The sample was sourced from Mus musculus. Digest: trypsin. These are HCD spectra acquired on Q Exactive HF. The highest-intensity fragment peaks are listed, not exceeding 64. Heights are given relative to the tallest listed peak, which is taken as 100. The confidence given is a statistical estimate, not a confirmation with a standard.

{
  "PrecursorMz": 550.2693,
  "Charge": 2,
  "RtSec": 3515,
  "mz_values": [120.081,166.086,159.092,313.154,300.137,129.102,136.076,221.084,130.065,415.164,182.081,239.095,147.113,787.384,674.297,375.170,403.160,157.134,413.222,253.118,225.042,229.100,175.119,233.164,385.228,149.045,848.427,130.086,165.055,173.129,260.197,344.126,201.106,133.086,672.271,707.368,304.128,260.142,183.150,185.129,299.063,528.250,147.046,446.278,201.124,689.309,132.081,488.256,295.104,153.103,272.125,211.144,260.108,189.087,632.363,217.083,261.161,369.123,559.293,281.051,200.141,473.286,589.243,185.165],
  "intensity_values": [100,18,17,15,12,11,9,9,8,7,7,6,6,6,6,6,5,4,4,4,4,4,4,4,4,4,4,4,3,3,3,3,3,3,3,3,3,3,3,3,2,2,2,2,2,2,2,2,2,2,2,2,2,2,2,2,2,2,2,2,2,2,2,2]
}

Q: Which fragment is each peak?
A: 166.09 = y1 +F, 313.15 = y2 +F, 260.14 = b2 +MK, 375.17 = b3 +D, 674.30 = b6 +PMA, 787.38 = b7 +I, 157.13 = int. AI-CO, 185.13 = int. AI, 201.11 = int. PM-CO, 229.10 = int. PM, 233.16 = int. IF-CO, 261.16 = int. IF, 300.14 = int. PMA, 344.13 = int. DPM, 413.22 = int. PMAI, 415.16 = int. DPMA, 120.08 = imm. F

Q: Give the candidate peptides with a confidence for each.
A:
- MKDPMAIFF (95%)

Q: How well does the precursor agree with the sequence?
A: m/z calculated: 550.2694. Resulting error: -0.1 ppm.

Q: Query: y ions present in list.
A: y1 and y2.

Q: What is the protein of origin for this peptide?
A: Acyl-coenzyme A synthetase ACSM1, mitochondrial (Acsm1, Q91VA0), residues 213 to 221.

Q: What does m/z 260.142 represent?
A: m/z: 260.142 | Ion: b2 | Description: the first 2 residues (MK), charge 1+